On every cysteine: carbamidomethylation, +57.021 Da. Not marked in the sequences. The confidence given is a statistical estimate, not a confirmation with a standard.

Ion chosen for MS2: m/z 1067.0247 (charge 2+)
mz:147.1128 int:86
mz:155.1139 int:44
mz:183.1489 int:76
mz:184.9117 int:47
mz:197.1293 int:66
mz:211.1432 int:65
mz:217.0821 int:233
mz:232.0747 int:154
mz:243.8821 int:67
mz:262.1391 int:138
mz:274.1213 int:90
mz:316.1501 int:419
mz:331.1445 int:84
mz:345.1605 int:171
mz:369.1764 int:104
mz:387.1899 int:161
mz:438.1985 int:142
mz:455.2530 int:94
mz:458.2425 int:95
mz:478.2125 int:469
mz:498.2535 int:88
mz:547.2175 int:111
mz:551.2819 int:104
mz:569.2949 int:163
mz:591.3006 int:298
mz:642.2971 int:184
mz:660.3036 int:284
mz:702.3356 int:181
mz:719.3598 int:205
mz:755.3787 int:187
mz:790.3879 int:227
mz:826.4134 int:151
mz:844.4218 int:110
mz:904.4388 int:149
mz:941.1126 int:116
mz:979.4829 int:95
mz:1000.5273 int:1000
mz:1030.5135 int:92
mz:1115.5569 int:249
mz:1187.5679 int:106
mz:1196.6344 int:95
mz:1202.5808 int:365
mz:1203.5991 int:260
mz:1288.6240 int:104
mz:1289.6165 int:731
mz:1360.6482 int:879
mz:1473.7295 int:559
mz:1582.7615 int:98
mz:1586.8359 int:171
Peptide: SEVACLLASSDPLAQISEDK
P(correct): 99%
Calculated monoisotopic mass: 2132.0307 Da | Precursor mass error: +1.9 ppm | Explained intensity: 81% | Bond coverage: 16 of 19 | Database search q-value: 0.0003 | Protein match: Mannose-6-phosphate isomerase (Mpi, Q924M7) | Protein positions: 25-44 | Species: Mus musculus | Order not fixed by the main ion series: S1-E2, P12-L13, S17-E18
Annotated peaks: 1000.5273 y9; 1360.6482 y13; 1289.6165 y12; 1473.7295 y14; 478.2125 y4; 316.1501 b3; 1202.5808 y11; 591.3006 y5; 660.3036 b6; 1115.5569 y10; 217.0821 b2; 790.3879 y7; 719.3598 y6; 755.3787 b7-H2O; 642.2971 b6-H2O; 702.3356 y6-NH3; 345.1605 internal-ACL; 1586.8359 y15; 387.1899 b4; 232.0747 internal-AC; 826.4134 b8-H2O; 262.1391 y2; 547.2175 b5; 844.4218 b8; 369.1764 b4-H2O; 458.2425 internal-ACLL; 274.1213 internal-CL; 147.1128 y1; 331.1445 internal-VAC; 183.1489 internal-PL-CO; 211.1432 internal-PL

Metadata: organism=Mus musculus. Frozen retinas ground in liquid nitrogen, lysed in SDC buffer, reduced with TCEP, alkylated with chloroacetamide, digested with Lys-C and trypsin, desalted on C18; label-free DDA LC-MS/MS on Q Exactive, MaxQuant/MaxLFQ quantification. Experimental condition: material: retina; genotype: Pde6b rd10 homozygous; health: retinitis pigmentosa model; time: postnatal day 38; setting: dark rearing to postnatal day 28, then cyclic light rearing for 9 days; sex: female. The protease here was trypsin. MS2 spectra: HCD, acquired on Q Exactive.